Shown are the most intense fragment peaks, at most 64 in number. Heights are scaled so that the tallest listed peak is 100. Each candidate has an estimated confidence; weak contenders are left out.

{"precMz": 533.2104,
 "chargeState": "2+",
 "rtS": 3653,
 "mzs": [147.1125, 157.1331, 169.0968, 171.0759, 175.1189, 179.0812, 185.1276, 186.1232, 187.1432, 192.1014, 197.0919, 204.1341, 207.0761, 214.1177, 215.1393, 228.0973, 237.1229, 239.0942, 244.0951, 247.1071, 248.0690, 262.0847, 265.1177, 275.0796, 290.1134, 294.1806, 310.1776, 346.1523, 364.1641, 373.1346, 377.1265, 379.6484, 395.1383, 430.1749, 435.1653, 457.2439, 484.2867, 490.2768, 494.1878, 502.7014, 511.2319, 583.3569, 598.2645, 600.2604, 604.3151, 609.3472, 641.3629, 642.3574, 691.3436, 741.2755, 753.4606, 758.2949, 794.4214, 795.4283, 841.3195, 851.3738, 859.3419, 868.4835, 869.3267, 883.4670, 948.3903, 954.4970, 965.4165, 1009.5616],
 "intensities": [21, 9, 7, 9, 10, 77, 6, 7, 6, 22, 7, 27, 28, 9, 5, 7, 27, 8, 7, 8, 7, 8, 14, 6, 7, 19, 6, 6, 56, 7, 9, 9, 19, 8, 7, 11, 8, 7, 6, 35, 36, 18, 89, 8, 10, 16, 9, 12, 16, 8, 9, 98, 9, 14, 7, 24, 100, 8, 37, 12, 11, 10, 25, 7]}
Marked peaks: y_1+ +K (147.11), y_2+ +G (204.13), y_3+ +C(cam) (364.16), y_4+ +F (511.23), y_5+ +S (598.26), y_6+ +C(cam) (758.29), y_6++ (379.65), y_7+ +T (859.34), y_7++ (430.17), b_1+ +(carb)-Y (207.08), y_2-H2O+ (186.12), y_3-H2O+ (346.15), y_6-NH3+ (741.28), b_2-H2O+ (290.11), a_1+ (179.08), internal C(cam)S (248.07), internal TC(cam) (262.08), internal C(cam)SF-H2O (377.13), internal C(cam)SF (395.14)
Assignment: (carb)-YTC(cam)SFC(cam)GK
Posterior probability: 0.99
Error: +0.7 ppm
Backbone bonds with an ion: 7 of 7

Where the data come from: Origin (species): Homo sapiens. Protein cleavage by trypsin. MS/MS fragmentation: HCD.